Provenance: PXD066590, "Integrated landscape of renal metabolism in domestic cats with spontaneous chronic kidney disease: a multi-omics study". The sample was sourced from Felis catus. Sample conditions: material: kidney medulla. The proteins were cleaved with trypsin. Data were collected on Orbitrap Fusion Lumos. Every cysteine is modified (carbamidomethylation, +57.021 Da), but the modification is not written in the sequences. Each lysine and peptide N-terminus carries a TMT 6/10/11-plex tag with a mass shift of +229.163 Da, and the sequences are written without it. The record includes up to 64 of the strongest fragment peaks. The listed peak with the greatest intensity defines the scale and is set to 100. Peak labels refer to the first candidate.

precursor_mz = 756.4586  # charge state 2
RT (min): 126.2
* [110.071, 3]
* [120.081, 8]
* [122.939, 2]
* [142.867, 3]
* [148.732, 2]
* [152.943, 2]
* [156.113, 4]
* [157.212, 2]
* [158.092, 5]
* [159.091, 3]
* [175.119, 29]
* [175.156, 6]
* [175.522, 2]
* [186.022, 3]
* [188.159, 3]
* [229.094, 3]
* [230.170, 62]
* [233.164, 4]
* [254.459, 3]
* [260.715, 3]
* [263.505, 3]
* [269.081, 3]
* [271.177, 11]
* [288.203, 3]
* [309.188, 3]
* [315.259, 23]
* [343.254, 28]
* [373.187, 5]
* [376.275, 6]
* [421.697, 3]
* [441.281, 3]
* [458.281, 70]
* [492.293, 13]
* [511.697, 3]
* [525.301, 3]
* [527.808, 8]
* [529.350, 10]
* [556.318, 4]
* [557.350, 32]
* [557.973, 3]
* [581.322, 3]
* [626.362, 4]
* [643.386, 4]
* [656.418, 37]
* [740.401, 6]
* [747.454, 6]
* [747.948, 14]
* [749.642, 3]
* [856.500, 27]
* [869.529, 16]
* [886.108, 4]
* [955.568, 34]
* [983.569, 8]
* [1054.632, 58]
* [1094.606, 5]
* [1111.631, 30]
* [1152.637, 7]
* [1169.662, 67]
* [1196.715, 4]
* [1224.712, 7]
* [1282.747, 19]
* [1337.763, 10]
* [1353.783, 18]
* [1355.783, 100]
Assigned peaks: y1 = 175.119, y2 = 288.203, y5 = 529.350, y6 = 643.386, y8 = 856.500, y9 = 955.568, y10 = 1054.632, y11 = 1169.662, b1 = 343.254, b2 = 458.281, b3 = 557.350, b4 = 656.418, b6 = 869.529, b7 = 983.569, b9 = 1111.631, b10 = 1224.712, y1-NH3 = 158.092, y2-NH3 = 271.177, y4-NH3 = 441.281, y6-NH3 = 626.362, y7-NH3 = 740.401, y11-NH3 = 1152.637, b9-NH3 = 1094.606, a1 = 315.259, a10 = 1196.715, prec-H2O++ = 747.454, prec-NH3++ = 747.948, NN internal = 229.094, tag ion = 230.170
Best candidate: IDVVVNNAGILR (prob. 0.99)
Theoretical neutral mass: 1510.9034 Da; Precursor mass error: -0.5 ppm; Matched intensity: 70%; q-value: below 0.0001; Source protein: Hydroxysteroid 17-beta dehydrogenase 4 (HSD17B4, A0ABI7YI61); Taxon: Felis catus; Neutral mass: 1510.903 Da